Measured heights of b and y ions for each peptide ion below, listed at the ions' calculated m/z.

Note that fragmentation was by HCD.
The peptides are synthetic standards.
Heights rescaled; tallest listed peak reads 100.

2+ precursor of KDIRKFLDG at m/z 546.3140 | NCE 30
191.066	12	y2
244.129	37	b2
304.150	7	y3
357.213	3	b3
394.742	9	b6++
424.753	80	y7++
451.285	89	b7++
482.267	15	y8++
508.798	100	b8++
513.314	7	b4
579.314	4	y5
641.409	11	b5
735.415	5	y6
788.478	10	b6
848.499	54	y7
901.562	7	b7
963.526	38	y8

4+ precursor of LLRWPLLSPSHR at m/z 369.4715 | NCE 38
175.119	71	y1
200.109	6	y3++
227.175	11	b2
248.635	44	y4++
292.151	12	y5++
312.178	26	y2
333.708	6	b5++
383.277	48	b3
399.210	63	y3
496.263	100	y4
569.356	15	b4
583.295	67	y5
666.409	39	b5
696.379	30	y6
779.493	10	b6
809.463	5	y7

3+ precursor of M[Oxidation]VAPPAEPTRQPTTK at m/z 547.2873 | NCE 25
247.111	20	b2
318.148	23	b3
464.764	2	y8++
597.800	1	b11++
613.330	7	y11++
661.857	100	y12++
697.375	71	y13++
746.910	4	y14++
928.521	1	y8
1225.654	1	y11

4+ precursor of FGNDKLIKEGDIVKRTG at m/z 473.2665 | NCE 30
205.097	7	b2
231.145	1	y4++
280.679	4	y5++
319.140	1	b3
333.188	4	y3
337.221	13	y6++
368.212	2	y10+++
405.907	2	y11+++
423.246	6	y8++
434.167	3	b4
443.601	1	y12+++
461.283	19	y4
486.300	9	y13+++
487.767	11	y9++
523.287	1	b9++
524.642	6	y14+++
551.814	24	y10++
560.352	13	y5
562.262	2	b5
562.656	21	y15+++
581.664	100	y16+++
608.356	12	y11++
609.312	7	b11++
664.898	10	y12++
673.436	3	y6
675.346	4	b6
728.946	3	y13++
786.459	3	y14++
788.430	3	b7
845.484	3	y8
974.527	2	y9

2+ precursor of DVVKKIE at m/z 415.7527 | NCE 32
148.060	78	y1
215.103	72	b2
261.145	16	y2
308.705	34	y5++
358.239	24	y6++
389.239	81	y3
517.334	97	y4
570.361	9	b5
616.403	100	y5
683.445	16	b6

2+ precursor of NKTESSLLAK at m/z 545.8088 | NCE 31
147.113	16	y1
218.150	21	y2
243.145	24	b2
331.234	10	y3
344.193	7	b3
444.318	2	y4
473.235	2	b4
488.787	21	y9++
531.350	4	y5
618.382	15	y6
647.299	2	b6
747.425	34	y7
760.384	6	b7
848.472	100	y8
873.468	5	b8
944.505	3	b9

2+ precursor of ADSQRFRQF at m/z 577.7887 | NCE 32
166.086	4	y1
187.071	6	b2
294.145	2	y2
431.220	10	b7++
450.246	4	y3
484.757	100	y7++
495.249	5	b8++
542.270	2	y8++
558.263	3	b5
597.314	8	y4
861.433	1	b7

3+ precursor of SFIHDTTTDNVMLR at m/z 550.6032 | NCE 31
175.119	27	y1
235.108	13	b2
288.203	25	y2
419.243	100	y3
485.251	4	b4
518.312	32	y4
600.278	11	b5
632.355	41	y5
701.325	12	b6
747.382	33	y6
802.373	19	b7
848.429	11	y7
1018.448	18	b9
1132.491	14	b10

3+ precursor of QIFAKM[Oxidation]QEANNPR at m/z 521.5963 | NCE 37
175.119	22	y1
242.150	6	b2
272.172	42	y2
386.215	17	y3
389.218	3	b3
460.255	6	b4
500.258	55	y4
552.267	20	y9++
571.295	100	y5
587.785	13	y10++
661.320	10	y11++
700.337	52	y6
828.396	50	y7
975.431	16	y8

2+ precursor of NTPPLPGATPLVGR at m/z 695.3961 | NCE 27
216.098	2	b2
434.256	1	y9++
523.287	1	b5
587.851	100	y12++
867.505	16	y9
1077.641	6	y11
1174.694	3	y12

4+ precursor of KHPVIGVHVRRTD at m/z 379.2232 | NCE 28
231.645	1	b4++
266.161	4	b2
313.842	2	y8+++
351.537	2	y9+++
392.215	6	y6++
416.911	17	y11+++
441.749	5	y7++
462.282	6	b4
462.597	6	y12+++
470.260	100	y8++
526.802	71	y9++
576.336	10	y10++
624.862	5	y11++

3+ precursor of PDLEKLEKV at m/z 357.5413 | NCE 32
118.086	54	y1
213.087	100	b2
246.181	46	y2
326.171	43	b3
375.224	19	y3
413.221	5	b7++
429.768	7	y7++
455.214	21	b4
477.269	3	b8++
487.282	7	y8++
488.308	19	y4
616.403	19	y5
745.445	13	y6
825.435	3	b7

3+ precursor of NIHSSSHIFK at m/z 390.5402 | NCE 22
147.113	19	y1
228.134	9	b2
270.132	2	b5++
272.666	6	y4++
294.181	12	y2
316.182	3	y5++
359.698	2	y6++
365.193	9	b3
382.178	9	b7++
403.214	16	y7++
407.265	8	y3
438.720	6	b8++
471.743	100	y8++
512.254	4	b9++
528.285	12	y9++
539.257	30	b5
626.289	1	b6
718.388	4	y6
763.348	2	b7
805.420	7	y7